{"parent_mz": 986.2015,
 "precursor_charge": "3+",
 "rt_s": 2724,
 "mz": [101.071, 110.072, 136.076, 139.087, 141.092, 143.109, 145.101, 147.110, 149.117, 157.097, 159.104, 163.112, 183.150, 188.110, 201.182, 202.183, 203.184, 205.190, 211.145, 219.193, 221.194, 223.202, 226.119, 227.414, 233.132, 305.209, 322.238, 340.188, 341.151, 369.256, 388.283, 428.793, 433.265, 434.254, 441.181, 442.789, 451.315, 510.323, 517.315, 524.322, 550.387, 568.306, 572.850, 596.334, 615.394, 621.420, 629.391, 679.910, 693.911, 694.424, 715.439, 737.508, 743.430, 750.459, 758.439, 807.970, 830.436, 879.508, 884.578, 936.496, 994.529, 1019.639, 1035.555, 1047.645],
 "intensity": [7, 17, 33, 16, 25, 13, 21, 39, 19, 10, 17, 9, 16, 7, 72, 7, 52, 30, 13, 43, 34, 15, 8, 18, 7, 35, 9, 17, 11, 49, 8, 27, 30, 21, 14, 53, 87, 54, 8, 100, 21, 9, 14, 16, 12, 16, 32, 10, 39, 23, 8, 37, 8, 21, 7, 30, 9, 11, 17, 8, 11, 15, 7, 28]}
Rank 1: [iTRAQ8plex]-K[iTRAQ8plex]FYPLEIDYGQDEEAVK[iTRAQ8plex]
Confidence: 99%
Modifications: an iTRAQ 8-plex tag on the N-terminus, an iTRAQ 8-plex tag on K1 and an iTRAQ 8-plex tag on K17
Molecular formula: C115[13C]21H210N29[15N]3O40
Calculated mass: 2955.5998 Da
Bond coverage: 13 of 16
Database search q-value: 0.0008
From protein: Poly [ADP-ribose] polymerase (PARP1, A0A452F3P4)
Organism: Capra hircus
Peak identities: 101.071 (imm Q) | 136.076 (imm Y) | 183.150 (PL-CO internal) | 211.145 (PL internal) | 305.209 (cleaved tag) | 369.256 (b1²⁺) | 442.789 (b2²⁺) | 451.315 (y1) | 524.322 (b3²⁺) | 550.387 (y2) | 572.850 (b4²⁺) | 621.420 (y3) | 629.391 (b5²⁺) | 693.911 (b6²⁺) | 737.508 (b1) | 750.459 (y4) | 807.970 (b8²⁺) | 879.508 (y5) | 884.578 (b2) | 994.529 (y6) | 1019.639 (a3) | 1047.645 (b3)

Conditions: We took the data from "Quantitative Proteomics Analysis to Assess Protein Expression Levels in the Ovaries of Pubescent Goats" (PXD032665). The biological source of the sample is Capra hircus. Recorded for this sample: strain: Anhui white goat; material: ovary; itraq mix: prepubertal and pubertal ovaries. Enzymatic digestion was performed using trypsin. The data come from Q Exactive HF.